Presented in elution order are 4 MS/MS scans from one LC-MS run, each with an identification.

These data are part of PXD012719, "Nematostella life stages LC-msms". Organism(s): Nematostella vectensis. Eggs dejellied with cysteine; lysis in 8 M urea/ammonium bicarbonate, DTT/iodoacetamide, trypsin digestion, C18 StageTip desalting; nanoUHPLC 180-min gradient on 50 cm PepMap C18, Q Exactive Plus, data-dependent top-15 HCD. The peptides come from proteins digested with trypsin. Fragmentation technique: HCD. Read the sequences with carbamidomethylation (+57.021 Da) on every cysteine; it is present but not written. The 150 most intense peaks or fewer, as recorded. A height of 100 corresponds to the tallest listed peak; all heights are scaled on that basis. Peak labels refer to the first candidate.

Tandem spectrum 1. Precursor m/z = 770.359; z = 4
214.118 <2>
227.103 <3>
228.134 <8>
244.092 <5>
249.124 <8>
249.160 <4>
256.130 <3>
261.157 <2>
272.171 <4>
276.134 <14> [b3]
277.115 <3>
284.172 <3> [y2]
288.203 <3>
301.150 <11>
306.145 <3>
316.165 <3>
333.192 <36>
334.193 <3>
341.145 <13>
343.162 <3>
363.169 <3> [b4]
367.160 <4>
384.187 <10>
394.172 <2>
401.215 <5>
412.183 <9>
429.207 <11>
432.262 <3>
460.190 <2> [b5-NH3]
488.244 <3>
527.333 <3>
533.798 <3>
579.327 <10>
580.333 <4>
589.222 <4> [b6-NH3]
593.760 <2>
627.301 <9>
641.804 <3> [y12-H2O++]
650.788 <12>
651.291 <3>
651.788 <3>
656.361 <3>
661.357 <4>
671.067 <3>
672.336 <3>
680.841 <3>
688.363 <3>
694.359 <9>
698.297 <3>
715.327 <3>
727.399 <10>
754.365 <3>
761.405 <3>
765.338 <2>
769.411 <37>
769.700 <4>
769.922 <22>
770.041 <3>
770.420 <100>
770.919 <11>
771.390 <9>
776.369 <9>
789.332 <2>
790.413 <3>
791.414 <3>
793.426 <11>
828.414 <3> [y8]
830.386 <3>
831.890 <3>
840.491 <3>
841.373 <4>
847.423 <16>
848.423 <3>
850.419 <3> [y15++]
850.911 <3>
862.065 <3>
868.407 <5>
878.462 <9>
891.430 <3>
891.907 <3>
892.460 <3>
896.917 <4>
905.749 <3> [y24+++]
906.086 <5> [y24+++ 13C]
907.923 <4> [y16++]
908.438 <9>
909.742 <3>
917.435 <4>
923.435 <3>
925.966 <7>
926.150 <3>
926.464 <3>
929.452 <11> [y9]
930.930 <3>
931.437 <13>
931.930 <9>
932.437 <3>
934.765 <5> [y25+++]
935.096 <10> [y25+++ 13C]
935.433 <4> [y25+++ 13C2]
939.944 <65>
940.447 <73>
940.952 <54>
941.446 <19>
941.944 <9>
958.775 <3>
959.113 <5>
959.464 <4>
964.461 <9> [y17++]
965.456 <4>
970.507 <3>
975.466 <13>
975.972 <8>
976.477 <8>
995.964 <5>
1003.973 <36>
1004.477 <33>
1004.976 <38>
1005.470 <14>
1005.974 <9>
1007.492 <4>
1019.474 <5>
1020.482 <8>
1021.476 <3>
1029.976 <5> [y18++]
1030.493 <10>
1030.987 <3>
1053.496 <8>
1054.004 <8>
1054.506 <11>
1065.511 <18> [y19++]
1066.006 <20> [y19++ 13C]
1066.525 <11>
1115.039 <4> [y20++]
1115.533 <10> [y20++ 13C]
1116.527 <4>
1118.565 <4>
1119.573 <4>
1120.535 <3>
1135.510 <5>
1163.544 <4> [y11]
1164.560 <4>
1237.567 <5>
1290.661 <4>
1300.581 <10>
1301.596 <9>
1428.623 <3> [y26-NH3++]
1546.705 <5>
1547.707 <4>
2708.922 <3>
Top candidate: GFASNENEVAMLDHYVHSFTTGSVEAHK with an M+1 precursor, 0.85

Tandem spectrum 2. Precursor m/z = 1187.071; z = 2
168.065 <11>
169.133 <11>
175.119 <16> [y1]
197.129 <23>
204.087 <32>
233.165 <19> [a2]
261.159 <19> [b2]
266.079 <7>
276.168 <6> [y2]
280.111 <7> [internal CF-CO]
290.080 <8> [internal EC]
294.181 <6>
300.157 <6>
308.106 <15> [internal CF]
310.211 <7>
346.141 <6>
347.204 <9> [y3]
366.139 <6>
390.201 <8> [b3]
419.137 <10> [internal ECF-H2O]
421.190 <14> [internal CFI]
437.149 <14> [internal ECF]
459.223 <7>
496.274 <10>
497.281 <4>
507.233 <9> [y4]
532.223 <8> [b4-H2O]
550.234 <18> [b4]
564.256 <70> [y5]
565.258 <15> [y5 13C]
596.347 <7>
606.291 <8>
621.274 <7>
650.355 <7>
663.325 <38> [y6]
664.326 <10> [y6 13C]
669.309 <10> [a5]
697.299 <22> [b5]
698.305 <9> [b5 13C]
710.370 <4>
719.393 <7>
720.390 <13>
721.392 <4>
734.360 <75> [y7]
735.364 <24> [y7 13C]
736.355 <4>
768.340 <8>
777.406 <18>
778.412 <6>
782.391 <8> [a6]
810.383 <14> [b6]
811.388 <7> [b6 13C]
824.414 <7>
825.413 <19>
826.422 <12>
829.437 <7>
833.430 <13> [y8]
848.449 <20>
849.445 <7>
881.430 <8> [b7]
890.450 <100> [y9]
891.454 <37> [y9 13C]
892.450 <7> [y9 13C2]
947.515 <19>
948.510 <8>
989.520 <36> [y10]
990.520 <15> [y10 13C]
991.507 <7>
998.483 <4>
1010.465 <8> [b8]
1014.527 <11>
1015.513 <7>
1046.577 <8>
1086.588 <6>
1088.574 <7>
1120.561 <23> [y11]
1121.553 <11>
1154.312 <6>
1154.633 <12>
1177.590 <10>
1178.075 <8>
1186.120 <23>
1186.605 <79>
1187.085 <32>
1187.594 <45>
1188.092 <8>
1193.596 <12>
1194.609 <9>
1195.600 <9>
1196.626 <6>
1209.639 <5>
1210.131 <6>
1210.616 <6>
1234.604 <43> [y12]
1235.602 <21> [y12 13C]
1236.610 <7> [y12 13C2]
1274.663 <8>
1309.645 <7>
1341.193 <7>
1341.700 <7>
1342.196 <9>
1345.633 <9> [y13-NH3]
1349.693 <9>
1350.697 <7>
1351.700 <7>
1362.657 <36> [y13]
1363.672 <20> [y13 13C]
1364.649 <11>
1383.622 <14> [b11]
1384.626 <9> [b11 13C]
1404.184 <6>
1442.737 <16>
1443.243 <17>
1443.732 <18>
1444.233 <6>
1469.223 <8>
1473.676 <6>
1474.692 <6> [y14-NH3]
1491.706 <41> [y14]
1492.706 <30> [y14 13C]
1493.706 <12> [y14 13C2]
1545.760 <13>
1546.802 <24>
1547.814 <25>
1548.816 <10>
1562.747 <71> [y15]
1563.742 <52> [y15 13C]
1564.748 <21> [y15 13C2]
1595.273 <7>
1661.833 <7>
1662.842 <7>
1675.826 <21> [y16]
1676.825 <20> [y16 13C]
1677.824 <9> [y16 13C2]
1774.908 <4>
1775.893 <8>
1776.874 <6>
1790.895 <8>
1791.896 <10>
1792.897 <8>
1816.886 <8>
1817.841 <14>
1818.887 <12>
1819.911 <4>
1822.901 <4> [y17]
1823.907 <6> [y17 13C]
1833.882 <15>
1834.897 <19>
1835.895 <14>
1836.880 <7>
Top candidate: FIECFIAEQNMVGVAVGCATR with an M+1 precursor, 0.99

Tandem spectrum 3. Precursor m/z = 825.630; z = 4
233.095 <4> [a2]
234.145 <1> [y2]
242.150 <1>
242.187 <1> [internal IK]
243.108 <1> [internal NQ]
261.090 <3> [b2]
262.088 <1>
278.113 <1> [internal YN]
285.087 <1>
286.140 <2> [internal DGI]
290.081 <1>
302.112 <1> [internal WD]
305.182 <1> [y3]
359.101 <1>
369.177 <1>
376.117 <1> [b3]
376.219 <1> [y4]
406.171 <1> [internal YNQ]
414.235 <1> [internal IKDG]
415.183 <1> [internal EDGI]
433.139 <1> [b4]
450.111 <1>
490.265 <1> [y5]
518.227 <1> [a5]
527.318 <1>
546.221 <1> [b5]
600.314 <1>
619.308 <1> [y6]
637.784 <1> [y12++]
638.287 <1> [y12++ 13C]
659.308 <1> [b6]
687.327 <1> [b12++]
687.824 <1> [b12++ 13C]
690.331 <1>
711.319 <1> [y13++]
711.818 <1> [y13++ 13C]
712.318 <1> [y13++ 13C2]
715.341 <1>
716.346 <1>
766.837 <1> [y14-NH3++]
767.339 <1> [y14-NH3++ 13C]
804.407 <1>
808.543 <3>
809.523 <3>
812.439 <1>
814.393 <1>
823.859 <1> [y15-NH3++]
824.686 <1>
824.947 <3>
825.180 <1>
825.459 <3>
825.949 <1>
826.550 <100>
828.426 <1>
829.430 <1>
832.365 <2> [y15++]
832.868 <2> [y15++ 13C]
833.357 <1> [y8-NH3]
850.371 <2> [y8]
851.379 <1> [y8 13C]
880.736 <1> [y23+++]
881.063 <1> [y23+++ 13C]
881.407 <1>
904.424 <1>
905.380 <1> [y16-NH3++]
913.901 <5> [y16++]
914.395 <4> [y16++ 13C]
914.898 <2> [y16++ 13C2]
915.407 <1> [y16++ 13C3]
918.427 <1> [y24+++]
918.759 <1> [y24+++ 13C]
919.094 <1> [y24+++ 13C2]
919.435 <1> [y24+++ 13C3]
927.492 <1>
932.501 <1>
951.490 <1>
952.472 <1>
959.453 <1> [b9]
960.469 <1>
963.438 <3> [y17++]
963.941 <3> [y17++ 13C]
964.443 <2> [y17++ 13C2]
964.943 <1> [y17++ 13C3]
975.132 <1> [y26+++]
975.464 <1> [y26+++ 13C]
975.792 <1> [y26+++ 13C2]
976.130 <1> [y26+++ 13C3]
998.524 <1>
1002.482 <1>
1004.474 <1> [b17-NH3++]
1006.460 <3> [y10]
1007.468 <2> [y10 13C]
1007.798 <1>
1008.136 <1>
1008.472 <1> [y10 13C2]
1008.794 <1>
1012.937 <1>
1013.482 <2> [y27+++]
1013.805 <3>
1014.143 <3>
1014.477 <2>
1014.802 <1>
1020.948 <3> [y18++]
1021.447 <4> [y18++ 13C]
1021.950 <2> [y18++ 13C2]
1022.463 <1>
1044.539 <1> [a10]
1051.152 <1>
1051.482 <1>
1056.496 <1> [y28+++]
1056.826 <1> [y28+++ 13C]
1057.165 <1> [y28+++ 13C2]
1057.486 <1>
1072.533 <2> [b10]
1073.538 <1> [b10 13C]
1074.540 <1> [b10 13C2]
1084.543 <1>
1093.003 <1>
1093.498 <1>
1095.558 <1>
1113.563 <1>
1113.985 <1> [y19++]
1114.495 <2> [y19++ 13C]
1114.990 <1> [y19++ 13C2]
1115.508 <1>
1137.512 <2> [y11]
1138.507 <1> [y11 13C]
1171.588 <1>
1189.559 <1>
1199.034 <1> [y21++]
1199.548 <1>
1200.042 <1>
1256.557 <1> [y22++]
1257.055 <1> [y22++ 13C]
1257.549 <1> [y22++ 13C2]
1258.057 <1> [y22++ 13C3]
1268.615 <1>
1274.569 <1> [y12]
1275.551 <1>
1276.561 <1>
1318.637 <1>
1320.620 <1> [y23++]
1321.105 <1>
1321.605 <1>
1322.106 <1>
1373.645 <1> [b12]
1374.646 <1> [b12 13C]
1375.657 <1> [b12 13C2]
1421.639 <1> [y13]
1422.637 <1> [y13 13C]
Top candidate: MEDGIIKDGLWDVYNQFHMGVCAENAASK with an M+1 precursor, 0.99

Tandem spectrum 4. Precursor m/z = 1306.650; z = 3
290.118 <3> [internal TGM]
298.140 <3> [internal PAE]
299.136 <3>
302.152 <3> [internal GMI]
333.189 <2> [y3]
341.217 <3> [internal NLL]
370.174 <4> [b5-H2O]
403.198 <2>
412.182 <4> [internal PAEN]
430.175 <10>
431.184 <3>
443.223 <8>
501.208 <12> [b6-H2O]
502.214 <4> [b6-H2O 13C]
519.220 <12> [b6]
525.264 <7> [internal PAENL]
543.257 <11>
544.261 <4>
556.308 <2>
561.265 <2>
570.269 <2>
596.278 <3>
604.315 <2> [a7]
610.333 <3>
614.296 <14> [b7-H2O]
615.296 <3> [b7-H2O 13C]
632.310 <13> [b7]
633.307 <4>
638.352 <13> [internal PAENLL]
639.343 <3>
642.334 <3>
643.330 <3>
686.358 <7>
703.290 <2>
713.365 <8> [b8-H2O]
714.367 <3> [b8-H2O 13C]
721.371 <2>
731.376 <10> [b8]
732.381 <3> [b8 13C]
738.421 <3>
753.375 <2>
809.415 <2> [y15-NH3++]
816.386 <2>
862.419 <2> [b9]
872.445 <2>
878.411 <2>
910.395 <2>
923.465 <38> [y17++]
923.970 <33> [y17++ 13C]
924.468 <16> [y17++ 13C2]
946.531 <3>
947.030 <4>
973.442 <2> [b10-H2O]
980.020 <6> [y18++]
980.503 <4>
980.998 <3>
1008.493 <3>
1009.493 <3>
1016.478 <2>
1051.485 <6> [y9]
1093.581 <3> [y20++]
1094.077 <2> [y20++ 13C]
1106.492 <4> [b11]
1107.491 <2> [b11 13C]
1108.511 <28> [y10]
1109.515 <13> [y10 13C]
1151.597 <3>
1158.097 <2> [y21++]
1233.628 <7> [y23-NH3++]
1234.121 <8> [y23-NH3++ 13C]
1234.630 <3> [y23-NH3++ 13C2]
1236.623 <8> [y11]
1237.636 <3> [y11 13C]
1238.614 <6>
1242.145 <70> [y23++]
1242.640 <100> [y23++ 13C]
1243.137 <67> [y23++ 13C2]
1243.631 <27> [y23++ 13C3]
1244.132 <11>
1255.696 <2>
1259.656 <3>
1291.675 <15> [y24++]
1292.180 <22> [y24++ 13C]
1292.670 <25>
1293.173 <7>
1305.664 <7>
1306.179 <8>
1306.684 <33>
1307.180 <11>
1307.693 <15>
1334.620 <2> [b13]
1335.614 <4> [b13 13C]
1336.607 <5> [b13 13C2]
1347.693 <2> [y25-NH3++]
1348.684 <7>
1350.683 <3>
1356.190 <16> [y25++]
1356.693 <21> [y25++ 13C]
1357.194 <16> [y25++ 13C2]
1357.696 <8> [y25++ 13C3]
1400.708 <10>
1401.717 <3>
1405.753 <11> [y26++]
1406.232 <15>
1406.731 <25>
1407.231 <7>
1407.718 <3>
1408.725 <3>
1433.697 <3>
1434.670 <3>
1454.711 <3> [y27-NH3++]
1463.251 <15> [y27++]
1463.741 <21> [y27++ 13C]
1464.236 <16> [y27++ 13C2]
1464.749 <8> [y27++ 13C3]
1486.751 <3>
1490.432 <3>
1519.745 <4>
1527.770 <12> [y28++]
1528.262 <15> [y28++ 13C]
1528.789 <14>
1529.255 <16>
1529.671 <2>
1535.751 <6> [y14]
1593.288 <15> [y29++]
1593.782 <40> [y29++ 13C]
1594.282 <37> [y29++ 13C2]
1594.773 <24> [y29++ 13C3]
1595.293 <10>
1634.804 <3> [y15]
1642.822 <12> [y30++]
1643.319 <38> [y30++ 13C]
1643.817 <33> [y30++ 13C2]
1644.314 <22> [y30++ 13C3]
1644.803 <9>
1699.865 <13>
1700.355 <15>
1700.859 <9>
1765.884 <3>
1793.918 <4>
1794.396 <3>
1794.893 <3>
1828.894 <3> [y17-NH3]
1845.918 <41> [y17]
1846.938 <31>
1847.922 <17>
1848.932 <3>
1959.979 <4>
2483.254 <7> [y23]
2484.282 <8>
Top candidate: ASATGMIVMEDVEVPAENLLPNVEGLKGPFSCLNSAR with an M+2 precursor, 0.99